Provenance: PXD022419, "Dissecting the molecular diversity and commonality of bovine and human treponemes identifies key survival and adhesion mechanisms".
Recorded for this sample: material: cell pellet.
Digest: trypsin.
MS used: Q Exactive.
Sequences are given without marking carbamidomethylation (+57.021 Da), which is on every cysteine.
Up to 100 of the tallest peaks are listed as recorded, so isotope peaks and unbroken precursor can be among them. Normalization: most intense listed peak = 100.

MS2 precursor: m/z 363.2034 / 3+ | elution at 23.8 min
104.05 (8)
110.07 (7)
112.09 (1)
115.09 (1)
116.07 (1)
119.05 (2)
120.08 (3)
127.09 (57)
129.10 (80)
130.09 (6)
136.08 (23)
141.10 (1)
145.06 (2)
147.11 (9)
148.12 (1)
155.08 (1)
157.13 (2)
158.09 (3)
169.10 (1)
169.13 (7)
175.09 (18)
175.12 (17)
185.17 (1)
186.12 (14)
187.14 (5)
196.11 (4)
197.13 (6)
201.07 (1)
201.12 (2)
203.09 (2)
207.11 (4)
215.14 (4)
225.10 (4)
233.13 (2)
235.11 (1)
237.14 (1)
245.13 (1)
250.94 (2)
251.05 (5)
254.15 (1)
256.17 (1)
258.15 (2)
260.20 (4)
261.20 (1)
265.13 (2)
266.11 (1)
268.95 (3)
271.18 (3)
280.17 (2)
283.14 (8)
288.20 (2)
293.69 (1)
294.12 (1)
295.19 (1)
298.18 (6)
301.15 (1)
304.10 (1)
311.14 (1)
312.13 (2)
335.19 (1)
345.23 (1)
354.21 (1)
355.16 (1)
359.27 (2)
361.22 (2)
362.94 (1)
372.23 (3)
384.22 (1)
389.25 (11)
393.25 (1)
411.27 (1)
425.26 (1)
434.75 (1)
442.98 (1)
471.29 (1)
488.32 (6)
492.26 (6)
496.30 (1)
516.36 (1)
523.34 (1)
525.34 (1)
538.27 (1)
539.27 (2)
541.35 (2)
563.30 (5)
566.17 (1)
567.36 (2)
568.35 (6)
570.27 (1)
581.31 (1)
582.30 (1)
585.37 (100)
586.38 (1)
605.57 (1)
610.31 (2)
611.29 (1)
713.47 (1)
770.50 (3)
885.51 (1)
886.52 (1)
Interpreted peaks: 175.12 [y1 +R]; 288.20 [y2 +I]; 389.25 [y3 +T]; 488.32 [y4 +V]; 585.37 [y5 +P]; 713.47 [y6 +K]; 770.50 [y7 +G]; 885.51 [y8 +D]; 203.09 [b2 +AM]; 158.09 [y1-NH3]; 271.18 [y2-NH3]; 372.23 [y3-NH3]; 186.12 [y3-H2O++]; 471.29 [y4-NH3]; 567.36 [y5-H2O]; 568.35 [y5-NH3]; 434.75 [y8-NH3++]; 175.09 [a2]; 280.17 [int(PVT-H2O)]; 298.18 [int(PVT)]; 301.15 [int(DGK)]; 304.10 [int(MDG)]; 104.05 [immonium M]; 112.09 [immonium R-NH3]; 586.38 [y5 isotope]; 886.52 [y8 isotope]
Sequence: AMDGKPVTIR [0.99]
Mods: none
Share of listed intensity explained: 41%
Backbone bonds with an ion: 8 of 9
Source protein: Pyruvate, phosphate dikinase (ppdK, A0A0B7GVS2)
Position in protein: 626-635
Neutral mass: 1086.588 Da
Stretches of unproven order: A1-M2